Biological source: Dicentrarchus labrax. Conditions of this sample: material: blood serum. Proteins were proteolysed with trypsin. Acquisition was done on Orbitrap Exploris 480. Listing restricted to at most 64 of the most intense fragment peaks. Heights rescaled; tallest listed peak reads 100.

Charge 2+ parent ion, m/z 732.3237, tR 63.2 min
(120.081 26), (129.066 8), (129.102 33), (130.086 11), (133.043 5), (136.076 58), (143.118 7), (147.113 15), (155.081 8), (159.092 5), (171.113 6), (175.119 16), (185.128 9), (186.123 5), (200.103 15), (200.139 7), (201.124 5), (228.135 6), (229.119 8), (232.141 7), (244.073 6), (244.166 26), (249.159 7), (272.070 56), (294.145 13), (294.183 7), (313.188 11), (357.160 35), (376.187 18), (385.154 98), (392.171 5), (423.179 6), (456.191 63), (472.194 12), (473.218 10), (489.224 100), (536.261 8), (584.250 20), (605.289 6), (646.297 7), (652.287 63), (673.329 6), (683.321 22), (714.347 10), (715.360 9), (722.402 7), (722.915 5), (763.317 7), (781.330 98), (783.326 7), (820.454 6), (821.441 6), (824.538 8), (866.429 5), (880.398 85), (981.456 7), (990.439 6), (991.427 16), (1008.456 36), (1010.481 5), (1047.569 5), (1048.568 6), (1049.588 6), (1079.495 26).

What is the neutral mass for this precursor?
1462.633 Da, calculated as (m/z − 1.00728) × 2.

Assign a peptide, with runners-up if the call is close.
[Gln->pyro-Glu]-QC[Carbamidomethyl]IAQVEYPC[Carbamidomethyl]GR
Confidence in the match: 0.99

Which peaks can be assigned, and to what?
y1 175.119 | y2 232.141 | y3 392.171 | y4 489.224 | y5 652.287 | y6 781.330 | y7 880.398 | y8 1008.456 | y9 1079.495 | b2 272.070 | b3 385.154 | b4 456.191 | b5 584.250 | b6 683.321 | y4-NH3 472.194 | y6-H2O 763.317 | y8-H2O 990.439 | y8-NH3 991.427 | a2 244.073 | a3 357.160 | internal-IA 185.128 | internal-AQ 200.103 | internal-QV-CO 200.139 | internal-VE-CO 201.124 | internal-QV 228.135 | internal-VE 229.119 | internal-IAQ 313.188 | internal-C[Carbamidomethyl]IAQ 473.218 | Imm-C(cam) 133.043 | Imm-Y 136.076

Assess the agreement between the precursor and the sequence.
m/z (calc) = 732.3239; error = -0.3 ppm.

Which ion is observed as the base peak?
m/z 489.224 = y4; the last 4 residues (PCGR), charge 1+.

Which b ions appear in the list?
b2, b3, b4, b5 and b6.